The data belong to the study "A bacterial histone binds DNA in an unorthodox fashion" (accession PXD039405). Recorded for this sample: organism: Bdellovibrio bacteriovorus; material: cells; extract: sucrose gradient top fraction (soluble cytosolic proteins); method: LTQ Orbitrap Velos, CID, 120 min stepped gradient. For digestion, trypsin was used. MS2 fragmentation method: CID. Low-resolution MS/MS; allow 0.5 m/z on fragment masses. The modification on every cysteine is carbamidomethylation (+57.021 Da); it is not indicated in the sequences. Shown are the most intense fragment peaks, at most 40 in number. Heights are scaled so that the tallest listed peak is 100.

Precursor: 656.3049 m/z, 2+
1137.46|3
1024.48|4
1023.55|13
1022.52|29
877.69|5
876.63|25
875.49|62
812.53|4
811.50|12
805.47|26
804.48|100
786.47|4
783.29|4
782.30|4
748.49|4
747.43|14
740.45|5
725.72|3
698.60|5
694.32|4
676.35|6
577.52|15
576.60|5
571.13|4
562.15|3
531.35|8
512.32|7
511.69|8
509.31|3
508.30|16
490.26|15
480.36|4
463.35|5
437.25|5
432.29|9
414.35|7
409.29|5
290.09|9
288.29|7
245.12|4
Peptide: TGMFAGESNELR
Conf.: 0.99
Modifications: none
Molecular formula: C54H86N16O20S
Precursor error: +2.1 ppm
Neutral mass: 1310.595 Da
Peak assignments: 288.29 (y2+), 290.09 (b3+), 409.29 (a4+), 437.25 (b4+), 480.36 (a5+), 490.26 (b5-H2O+), 508.30 (b5+), 509.31 (b5+ isotope), 511.69 (y9++), 531.35 (y4+), 577.52 (y10++), 676.35 (b7-H2O+), 694.32 (b7+), 747.43 (y6+), 748.49 (y6+ isotope), 786.47 (y7-H2O+), 804.48 (y7+), 805.47 (y7+ isotope), 875.49 (y8+), 876.63 (y8+ isotope), 1022.52 (y9+), 1023.55 (y9+ isotope), 1024.48 (b10+), 1137.46 (b11+)